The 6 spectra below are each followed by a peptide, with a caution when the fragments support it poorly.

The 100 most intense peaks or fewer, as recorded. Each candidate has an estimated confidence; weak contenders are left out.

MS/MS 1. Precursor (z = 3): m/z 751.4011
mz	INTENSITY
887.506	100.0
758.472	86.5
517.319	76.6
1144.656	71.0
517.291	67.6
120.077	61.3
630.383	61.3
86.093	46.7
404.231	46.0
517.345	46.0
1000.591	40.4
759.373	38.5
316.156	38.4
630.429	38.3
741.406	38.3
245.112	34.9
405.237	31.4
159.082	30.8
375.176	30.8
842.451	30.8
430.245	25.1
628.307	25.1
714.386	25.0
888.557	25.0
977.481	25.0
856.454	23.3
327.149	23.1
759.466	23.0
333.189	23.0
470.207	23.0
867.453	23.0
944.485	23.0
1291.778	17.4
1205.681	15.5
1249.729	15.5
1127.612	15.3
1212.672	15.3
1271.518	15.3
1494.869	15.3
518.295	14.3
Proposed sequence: TDSQTLLTTFGSLEQLIAASR
Conf.: probable
Runners-up: none
Monoisotopic mass: 2251.1696 Da; Precursor mass error: +5.3 ppm; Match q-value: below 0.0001
Assigned peaks: 316.16 y3-17, 333.19 y3, 404.23 y4, 517.32 y5, 628.31 b6-18, 630.38 y6, 758.47 y7, 759.37 b7, 842.45 b8-18, 887.51 y8, 944.49 b9-17, 1000.59 y9, 1127.61 y11-17, 1144.66 y11

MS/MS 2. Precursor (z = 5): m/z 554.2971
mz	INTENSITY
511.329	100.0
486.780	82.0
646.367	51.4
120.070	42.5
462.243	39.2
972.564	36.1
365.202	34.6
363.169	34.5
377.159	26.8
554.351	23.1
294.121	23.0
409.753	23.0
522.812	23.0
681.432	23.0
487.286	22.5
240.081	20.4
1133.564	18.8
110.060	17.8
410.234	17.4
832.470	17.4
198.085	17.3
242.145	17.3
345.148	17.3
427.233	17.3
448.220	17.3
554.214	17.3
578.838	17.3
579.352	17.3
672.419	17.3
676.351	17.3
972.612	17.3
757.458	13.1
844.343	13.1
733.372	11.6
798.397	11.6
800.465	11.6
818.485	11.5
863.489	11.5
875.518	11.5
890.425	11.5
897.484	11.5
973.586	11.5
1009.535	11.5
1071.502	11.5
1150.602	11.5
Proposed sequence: GTLQQFVDNFFQSVLAPGHAVPPAVK
Conf.: possible
Runners-up: none
Assigned peaks: 363.17 int FQS, 409.75 y8(2+), 486.78 y10(2+), 487.29 y10(2+)+i, 511.33 y5, 578.84 y12(2+), 681.43 y7, 800.47 y16-18(2+), 818.49 y8, 875.52 y9, 972.56 y10

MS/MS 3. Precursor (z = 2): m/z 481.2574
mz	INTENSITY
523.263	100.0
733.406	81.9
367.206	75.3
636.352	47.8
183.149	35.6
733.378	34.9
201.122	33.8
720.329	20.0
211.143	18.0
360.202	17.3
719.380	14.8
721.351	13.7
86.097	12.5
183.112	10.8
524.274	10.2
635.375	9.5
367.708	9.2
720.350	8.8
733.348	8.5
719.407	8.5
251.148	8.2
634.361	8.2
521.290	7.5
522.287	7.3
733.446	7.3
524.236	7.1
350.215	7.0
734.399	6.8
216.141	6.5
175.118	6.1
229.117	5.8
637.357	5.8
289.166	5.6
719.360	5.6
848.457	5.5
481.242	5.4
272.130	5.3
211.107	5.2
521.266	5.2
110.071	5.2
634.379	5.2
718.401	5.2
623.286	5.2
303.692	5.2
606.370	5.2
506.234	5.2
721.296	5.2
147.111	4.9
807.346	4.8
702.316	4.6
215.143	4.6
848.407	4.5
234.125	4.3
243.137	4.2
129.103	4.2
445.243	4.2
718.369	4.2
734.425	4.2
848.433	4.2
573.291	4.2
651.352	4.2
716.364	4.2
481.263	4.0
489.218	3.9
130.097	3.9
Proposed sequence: EVPIYANR
Conf.: confident
Runners-up: none
Monoisotopic mass: 960.5029 Da; Precursor mass error: -2.7 ppm; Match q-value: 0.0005
Assigned peaks: 86.10 L/I immonium, 175.12 y1, 201.12 a2, 211.11 b2-18, 229.12 b2, 289.17 y2, 360.20 y3, 367.21 y6(2+), 367.71 y6(2+)+i, 481.26 p(2+), 506.23 y4-17, 523.26 y4, 636.35 y5, 637.36 y5+i, 716.36 y6-17, 733.41 y6

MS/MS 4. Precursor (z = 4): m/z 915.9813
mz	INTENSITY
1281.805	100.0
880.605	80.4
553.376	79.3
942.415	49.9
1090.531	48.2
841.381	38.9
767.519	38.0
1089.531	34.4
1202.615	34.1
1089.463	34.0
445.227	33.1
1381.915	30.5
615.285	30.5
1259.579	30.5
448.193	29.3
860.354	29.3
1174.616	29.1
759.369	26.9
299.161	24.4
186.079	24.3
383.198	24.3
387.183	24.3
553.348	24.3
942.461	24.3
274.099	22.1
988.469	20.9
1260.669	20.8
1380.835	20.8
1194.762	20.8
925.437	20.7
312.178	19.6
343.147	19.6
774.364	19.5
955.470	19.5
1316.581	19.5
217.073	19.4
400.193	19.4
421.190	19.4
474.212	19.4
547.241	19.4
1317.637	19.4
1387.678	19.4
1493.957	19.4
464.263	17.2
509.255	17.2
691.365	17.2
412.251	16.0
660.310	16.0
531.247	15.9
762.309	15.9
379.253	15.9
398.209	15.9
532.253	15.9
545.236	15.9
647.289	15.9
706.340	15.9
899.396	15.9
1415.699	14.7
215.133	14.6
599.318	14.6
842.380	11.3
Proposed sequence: MKLGKVEFC(+57.02)HFLQLIALFLC(+57.02)FSGMSQAELSR
Conf.: unlikely
Runners-up: MDWGTLHTFIGGVNKHSTSIGKVWITVIFIFR, unlikely
Assigned peaks (first sequence): none made

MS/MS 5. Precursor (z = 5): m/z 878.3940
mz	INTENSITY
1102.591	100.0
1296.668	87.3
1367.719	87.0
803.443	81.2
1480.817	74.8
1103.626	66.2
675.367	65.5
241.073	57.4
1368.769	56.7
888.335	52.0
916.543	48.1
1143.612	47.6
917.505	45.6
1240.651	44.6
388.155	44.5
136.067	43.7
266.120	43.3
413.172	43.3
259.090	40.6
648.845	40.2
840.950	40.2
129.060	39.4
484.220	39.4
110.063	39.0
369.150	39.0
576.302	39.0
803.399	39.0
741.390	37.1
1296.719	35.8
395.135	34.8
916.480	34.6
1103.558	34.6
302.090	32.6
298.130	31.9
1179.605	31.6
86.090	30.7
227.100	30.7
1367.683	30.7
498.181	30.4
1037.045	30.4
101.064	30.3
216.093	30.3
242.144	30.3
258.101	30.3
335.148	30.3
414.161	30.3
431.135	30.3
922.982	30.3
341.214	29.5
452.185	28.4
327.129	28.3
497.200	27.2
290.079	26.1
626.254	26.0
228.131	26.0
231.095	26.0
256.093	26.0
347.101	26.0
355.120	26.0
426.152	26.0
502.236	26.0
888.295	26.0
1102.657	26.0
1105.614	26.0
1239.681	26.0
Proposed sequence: ADC(+57.02)EGPEEQQGAEEEEDGAASQGGLYEAIAGHWIQVLQC(+57.02)R
Conf.: possible
Runners-up: none
Assigned peaks: 335.15 y2, 347.10 b3, 576.30 y4, 648.85 y10(2+), 675.37 y5, 840.95 y14(2+), 888.30 b8, 1102.59 y8, 1296.67 y10, 1367.68 y11, 1480.82 y12

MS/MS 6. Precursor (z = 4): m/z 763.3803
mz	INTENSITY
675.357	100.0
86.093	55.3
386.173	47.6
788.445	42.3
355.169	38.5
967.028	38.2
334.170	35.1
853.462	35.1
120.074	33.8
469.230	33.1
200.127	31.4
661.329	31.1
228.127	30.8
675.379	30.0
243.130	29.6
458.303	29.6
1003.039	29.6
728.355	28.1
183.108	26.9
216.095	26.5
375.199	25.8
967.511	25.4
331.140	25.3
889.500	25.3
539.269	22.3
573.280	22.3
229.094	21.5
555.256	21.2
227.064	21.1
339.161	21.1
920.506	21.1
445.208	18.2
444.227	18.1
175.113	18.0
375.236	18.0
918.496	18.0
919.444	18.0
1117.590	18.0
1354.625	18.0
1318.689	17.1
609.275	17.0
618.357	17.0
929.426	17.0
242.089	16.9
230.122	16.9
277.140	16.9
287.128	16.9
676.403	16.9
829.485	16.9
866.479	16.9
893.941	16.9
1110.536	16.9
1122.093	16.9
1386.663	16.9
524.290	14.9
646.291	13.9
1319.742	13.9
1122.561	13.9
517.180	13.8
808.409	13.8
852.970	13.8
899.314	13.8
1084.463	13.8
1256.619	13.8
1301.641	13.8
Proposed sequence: NLFSQAFPENGDNRDVIEDTLGC(+57.02)LLGR
Conf.: probable
Runners-up: none
Monoisotopic mass: 3049.4563 Da; Precursor mass error: +11.7 ppm; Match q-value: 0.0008
Assigned peaks: 375.20 b3, 444.23 b4-18, 445.21 b4-17, 458.30 y4, 661.33 b6, 675.36 y6, 788.45 y7, 808.41 b7, 889.50 y8

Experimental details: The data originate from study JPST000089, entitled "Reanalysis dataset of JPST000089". Sample species: Homo sapiens. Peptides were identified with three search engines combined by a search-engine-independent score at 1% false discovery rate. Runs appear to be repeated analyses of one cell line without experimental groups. Fibroblast protein digest analysed without prefractionation on a 2 m monolithic silica C18 capillary column, TripleTOF 5600; searched with ProteinPilot, X!Tandem and Comet against UniProt/Swiss-Prot human, 1% FDR by target-decoy. Enzyme used for proteolysis: trypsin. The mass spectrometer was TripleTOF 5600.